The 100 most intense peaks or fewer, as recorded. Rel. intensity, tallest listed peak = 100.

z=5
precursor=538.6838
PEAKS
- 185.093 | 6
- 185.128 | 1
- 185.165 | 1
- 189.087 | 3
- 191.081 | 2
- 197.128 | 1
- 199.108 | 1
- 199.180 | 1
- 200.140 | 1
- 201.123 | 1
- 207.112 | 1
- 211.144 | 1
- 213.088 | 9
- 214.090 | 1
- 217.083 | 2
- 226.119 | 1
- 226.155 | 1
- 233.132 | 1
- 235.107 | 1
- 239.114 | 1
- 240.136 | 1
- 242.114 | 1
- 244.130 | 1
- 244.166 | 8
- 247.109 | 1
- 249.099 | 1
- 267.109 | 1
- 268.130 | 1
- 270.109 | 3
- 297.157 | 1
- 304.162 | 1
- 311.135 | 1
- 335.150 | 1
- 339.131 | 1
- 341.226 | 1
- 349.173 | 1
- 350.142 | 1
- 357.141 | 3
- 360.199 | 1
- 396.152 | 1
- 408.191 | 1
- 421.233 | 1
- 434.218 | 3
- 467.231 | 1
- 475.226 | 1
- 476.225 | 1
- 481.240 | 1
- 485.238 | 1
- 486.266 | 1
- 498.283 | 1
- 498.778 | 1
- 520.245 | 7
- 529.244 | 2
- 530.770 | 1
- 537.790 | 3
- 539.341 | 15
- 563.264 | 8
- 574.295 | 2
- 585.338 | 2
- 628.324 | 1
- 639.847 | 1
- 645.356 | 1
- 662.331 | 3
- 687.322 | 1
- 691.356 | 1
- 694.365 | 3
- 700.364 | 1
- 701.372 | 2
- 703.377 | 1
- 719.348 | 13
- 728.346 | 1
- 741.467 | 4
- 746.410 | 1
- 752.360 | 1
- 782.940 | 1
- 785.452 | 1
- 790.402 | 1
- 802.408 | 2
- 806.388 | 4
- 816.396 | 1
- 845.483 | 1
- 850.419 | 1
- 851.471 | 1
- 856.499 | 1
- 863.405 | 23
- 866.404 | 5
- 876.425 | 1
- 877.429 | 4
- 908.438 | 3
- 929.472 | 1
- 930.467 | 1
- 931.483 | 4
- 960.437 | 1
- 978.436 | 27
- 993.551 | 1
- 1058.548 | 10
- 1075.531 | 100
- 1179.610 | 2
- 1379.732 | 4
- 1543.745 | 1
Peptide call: SEATKPAQGQGAALTVGEHDPELVKR
Confidence in the match: possible
Other contenders: -
Measured neutral mass: 2688.383 Da
What each peak is: a(2)+ (189.087); b(2)+ (217.083); b(3)-H2O+ (270.109); y(13)+++ (498.283); y(11)++ (639.847); y(6)+ (741.467); y(7)+ (856.499); y(8)+ (993.551); y(10)+ (1179.610); y(12)+ (1379.732)

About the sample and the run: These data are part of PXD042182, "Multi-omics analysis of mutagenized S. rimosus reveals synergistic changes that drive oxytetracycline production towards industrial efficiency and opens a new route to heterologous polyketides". Organism: Streptomyces rimosus subsp. rimosus. Sample details: material: cells. The digest was prepared with trypsin. The experiment used Q Exactive HF as its mass spectrometer. These are deconvoluted peaks, so an ion of higher charge, the precursor included, can appear at its 1+ m/z.